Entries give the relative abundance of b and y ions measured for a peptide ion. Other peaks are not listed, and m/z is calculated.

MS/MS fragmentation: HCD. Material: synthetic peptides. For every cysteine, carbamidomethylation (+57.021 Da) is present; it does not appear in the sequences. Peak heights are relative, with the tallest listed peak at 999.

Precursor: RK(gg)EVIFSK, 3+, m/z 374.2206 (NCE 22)
147.113: 90 y1
191.110: 40 y3 2+
200.127: 30 b2 2+
234.145: 250 y2
247.652: 160 y4 2+
264.648: 90 b3 2+
297.186: 50 y5 2+
314.182: 160 b4 2+
370.724: 70 b5 2+
381.213: 999 y3
399.246: 20 b2
487.775: 10 b7 2+
494.297: 689 y4
528.289: 180 b3
593.366: 170 y5
627.357: 370 b4
722.408: 30 y6
740.441: 40 b5

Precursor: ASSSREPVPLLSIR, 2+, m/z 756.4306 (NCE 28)
175.119: 699 y1
288.203: 110 y2
375.235: 150 y3
489.242: 290 b5
512.775: 160 b10 2+
612.833: 70 b12 2+
618.284: 559 b6
633.880: 130 y11 2+
669.375: 70 b13 2+
698.456: 430 y6
720.912: 70 y13 2+
814.405: 589 b8
894.577: 999 y8
1023.620: 390 y9
1137.626: 190 b11
1224.658: 100 b12
1337.742: 420 b13

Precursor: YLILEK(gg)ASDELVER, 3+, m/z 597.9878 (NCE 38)
175.119: 220 y1
277.155: 519 b2
304.162: 160 y2
390.239: 70 b3
403.230: 260 y3
516.314: 260 y4
580.799: 90 y9 2+
645.357: 430 y5
701.862: 60 y11 2+
760.384: 250 y6
847.416: 759 y7
918.453: 999 y8
1160.591: 240 y9
1289.633: 170 y10
1402.717: 50 y11

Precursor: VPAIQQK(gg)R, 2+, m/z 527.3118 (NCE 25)
175.119: 30 y1
197.128: 90 b2
268.166: 90 b3
381.250: 60 b4
393.733: 20 y5 2+
477.778: 999 y7 2+
509.308: 30 b5
545.315: 70 y3
673.374: 230 y4
786.458: 100 y5
857.495: 200 y6
954.548: 70 y7